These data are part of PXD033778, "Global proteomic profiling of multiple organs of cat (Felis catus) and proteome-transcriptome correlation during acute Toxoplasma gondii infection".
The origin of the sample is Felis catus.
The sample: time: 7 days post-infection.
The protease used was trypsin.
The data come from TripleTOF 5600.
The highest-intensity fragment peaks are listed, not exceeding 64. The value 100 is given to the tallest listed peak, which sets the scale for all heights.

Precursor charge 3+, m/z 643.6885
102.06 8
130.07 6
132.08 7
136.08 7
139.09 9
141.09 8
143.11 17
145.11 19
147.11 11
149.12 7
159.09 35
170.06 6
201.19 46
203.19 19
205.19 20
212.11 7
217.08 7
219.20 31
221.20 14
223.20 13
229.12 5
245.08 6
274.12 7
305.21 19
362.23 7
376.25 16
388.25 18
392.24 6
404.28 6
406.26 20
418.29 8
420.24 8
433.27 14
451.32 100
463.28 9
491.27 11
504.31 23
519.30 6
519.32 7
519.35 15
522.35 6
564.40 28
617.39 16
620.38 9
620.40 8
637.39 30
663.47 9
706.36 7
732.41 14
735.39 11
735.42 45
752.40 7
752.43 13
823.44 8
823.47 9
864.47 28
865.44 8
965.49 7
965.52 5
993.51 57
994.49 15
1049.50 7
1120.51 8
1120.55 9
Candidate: [+304.2054]-TLTDEELADWK[+304.2054]
Estimated probability: 90%
Modifications: an iTRAQ 8-plex tag on the N-terminus and an iTRAQ 8-plex tag on K11 | Share of listed intensity explained: 40% | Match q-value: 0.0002 | From protein: Signal transducer and activator of transcription (STAT3, A0ABI7ZCK2) | Protein positions: 234-244 | Taxon: Felis catus | Precursor neutral mass: 1928.044 Da | Residues whose order the peaks leave open: none
Fragment assignments:
- 451.32: y(1)
- 637.39: y(2)
- 752.43: y(3)
- 823.47: y(4)
- 406.26: b(1)
- 519.35: b(2)
- 620.40: b(3)
- 735.42: b(4)
- 864.47: b(5)
- 993.51: b(6)
- 620.38: y(2)-NH3
- 735.39: y(3)-NH3
- 965.52: a(6)
- 102.06: immonium E
- 159.09: immonium W